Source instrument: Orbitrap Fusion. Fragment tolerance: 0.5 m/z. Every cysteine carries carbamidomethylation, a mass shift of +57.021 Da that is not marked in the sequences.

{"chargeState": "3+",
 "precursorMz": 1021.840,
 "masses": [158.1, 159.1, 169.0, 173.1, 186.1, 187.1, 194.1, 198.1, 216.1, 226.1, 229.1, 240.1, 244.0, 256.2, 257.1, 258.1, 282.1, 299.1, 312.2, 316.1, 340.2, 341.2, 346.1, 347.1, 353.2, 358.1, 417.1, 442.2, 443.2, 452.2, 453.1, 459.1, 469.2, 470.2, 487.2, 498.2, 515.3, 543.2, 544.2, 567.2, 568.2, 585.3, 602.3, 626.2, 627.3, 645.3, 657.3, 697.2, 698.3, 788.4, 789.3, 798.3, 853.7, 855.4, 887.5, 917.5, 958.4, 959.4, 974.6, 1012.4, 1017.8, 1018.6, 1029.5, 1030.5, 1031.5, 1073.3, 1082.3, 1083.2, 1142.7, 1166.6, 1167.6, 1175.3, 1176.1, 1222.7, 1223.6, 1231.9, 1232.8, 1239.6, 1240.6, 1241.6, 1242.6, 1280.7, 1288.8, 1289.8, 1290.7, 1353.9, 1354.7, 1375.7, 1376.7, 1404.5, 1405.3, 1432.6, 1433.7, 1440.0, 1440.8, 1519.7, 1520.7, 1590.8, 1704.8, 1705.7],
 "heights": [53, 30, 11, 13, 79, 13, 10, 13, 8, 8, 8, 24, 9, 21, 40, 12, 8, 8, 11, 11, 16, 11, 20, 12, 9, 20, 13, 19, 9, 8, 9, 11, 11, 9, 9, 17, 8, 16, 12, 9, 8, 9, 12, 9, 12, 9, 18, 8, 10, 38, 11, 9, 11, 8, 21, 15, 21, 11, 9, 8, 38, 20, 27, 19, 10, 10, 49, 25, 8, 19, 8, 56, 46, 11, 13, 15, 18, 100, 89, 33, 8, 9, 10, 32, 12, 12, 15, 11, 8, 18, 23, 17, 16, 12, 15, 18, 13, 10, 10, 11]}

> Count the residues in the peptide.
Residues: 28.

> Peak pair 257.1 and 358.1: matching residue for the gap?
The gap comes to 101.0. The residue that fits is threonine (T), residue mass 101.0.

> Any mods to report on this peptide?
Yes. Present: a heavy SILAC label on K17 and a heavy SILAC label on K28.

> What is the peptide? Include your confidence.
NAATEDLWESLENASGK(+8)PIAAVMNTWTK(+8)
P(correct): 99%

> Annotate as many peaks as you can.
a2 = 158.1, imm. W = 159.1, b2-NH3 = 169.0, b2 = 186.1, a3 = 229.1, y2 = 256.2, b3 = 257.1, b4 = 358.1, y3 = 442.2, a5 = 459.1, b5-H2O = 469.2, b5 = 487.2, y9++ = 515.3, y4 = 543.2, b6 = 602.3, y5 = 657.3, b7-H2O = 697.2, y6 = 788.4, y6 isotope = 789.3, y7 = 887.5, y17++ = 917.5, y8 = 958.4, y8 isotope = 959.4, y19++ or b19++ = 1017.8, y9 = 1029.5, y20++ = 1082.3, y10 = 1142.7, y21++ = 1175.3, y22++ = 1231.9, y11 = 1239.6, y11 isotope = 1240.6, y24++ = 1353.9, y12 = 1375.7, y12 isotope = 1376.7, y25++ or b26++ = 1404.5, y14 = 1519.7, y14 isotope = 1520.7, y15 = 1590.8, y16 = 1704.8, y16 isotope = 1705.7